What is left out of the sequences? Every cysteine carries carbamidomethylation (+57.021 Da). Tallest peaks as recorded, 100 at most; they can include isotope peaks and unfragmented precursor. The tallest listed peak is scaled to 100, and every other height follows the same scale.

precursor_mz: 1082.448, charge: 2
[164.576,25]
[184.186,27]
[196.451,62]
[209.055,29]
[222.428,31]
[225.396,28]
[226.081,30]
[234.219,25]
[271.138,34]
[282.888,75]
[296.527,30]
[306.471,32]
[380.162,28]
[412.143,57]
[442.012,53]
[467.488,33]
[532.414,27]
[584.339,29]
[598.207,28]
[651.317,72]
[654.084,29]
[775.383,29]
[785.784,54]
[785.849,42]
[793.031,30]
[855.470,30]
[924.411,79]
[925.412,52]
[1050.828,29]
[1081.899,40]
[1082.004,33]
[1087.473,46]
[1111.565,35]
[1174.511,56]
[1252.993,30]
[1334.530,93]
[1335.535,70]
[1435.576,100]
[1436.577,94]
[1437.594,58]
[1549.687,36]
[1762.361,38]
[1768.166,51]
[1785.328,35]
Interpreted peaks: 651.317: y_6, 924.411: y_9, 1087.473: y_10, 1174.511: y_11, 1334.530: y_12, 1435.576: y_13, 226.081: b_2-18, 412.143: b_4-18, 598.207: b_6-18, 925.412: y_9 M+1, 1335.535: y_12 M+1, 1436.577: y_13 M+1
What it could be:
1. ENEGADLTCSYSADFGSNAR 90%
Modified residues: only the fixed ones
Formula: C87H130N26O37S
Monoisotopic mass: 2162.8811 Da
Intensity explained: 40%
Bond coverage: 6 of 19
Order taken from the database: E1-L7, S12-D14, F15-R20

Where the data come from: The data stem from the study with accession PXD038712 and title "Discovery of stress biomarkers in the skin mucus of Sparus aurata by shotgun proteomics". The sample was obtained from Sparus aurata. The sample: material: skin mucus; treatment: repeated net-handling. The peptides come from proteins digested with trypsin. Analysis was carried out on Q Exactive.